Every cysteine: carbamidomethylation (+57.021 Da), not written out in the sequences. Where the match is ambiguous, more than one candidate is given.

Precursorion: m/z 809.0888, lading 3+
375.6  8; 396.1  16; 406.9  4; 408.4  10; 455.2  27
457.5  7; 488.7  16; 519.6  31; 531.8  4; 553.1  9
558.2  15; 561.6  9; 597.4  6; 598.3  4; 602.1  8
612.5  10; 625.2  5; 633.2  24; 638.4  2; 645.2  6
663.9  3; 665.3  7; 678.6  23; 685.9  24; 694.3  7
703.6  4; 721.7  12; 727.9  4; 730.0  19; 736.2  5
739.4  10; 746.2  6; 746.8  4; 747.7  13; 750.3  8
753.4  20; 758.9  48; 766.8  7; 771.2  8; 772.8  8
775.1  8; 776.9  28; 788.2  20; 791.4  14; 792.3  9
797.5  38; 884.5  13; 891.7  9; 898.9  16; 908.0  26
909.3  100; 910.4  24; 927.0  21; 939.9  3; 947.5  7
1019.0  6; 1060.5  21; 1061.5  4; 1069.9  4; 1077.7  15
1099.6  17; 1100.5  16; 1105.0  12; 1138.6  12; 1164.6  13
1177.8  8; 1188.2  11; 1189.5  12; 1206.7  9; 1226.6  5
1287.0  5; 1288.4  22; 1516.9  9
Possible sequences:
  LLDFGSLSNLQVTQPTVGMNFK(ox) | 99%
Molecular formula: C108H173N27O34S
Precursor error: +3.6 ppm
Backbone bonds with an ion: 7 of 21
From protein: Small ribosomal subunit protein eS17 (RPS17, P08708)
Protein positions: 108-129
Taxon: Homo sapiens
Annotated peaks:
909.3  y8
455.2  y8²⁺
519.6  y9²⁺
1138.6  y10
633.2  b6
746.2  b7
947.5  b9
1060.5  b10
758.9  b14²⁺
694.3  y6-NH3
685.9  b13-H2O²⁺
927.0  b18-H2O²⁺
910.4  y8 iso1
1061.5  b10 iso1

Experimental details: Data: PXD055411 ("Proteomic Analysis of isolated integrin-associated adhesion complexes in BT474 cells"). The sample material stems from Homo sapiens. The sample: strain: BT474; material: isolated integrin-associated adhesion complexes. The instrument in this experiment was LTQ FT. Low-resolution MS/MS; allow 0.5 m/z on fragment masses.